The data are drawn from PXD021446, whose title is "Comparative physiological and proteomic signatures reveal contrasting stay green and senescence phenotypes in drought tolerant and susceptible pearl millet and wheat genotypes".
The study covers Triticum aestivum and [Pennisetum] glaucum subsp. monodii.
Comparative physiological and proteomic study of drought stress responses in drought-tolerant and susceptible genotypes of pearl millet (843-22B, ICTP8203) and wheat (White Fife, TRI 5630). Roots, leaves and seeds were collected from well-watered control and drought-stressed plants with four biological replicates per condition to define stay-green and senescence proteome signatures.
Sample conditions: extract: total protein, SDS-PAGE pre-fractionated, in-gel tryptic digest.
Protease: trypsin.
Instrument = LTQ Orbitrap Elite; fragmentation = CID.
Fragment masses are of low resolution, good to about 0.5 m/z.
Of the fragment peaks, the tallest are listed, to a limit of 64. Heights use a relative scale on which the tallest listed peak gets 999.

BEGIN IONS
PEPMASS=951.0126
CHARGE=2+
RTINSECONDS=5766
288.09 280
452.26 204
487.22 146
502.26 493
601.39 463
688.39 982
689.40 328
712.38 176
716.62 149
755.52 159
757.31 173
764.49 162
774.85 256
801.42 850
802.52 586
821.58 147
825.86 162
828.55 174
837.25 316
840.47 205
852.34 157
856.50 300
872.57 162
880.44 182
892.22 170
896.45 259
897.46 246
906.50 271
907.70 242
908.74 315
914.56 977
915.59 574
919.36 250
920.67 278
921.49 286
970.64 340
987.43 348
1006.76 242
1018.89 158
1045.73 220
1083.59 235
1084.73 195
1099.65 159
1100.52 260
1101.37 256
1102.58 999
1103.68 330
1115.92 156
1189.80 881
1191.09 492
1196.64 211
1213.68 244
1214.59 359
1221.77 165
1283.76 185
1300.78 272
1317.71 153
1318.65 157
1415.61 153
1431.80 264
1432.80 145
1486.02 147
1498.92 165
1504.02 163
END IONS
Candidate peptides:
#1 EVVAANQSGMILSVVDLR	99%
Elemental formula: C81H141N23O27S | Matched intensity: 58% | Backbone bonds with an ion: 13 of 17 | Measured neutral mass: 1900.011 Da
Explained peaks: 288.09 -> y2; 452.26 -> b5-H2O; 502.26 -> y4; 601.39 -> y5; 688.39 -> y6; 689.40 -> y6 iso1; 712.38 -> b7; 716.62 -> y13^2; 801.42 -> y7; 837.25 -> y16^2; 856.50 -> b9; 914.56 -> y8; 915.59 -> y8 iso1; 987.43 -> b10; 1045.73 -> y9; 1083.59 -> b11-NH3; 1084.73 -> b11-NH3 iso1; 1100.52 -> b11; 1102.58 -> y10; 1103.68 -> y10 iso1; 1189.80 -> y11; 1196.64 -> b12-NH3; 1213.68 -> b12; 1300.78 -> b13 or y12-NH3; 1317.71 -> y12; 1318.65 -> y12 iso1; 1431.80 -> y13; 1432.80 -> y13 iso1; 1498.92 -> b15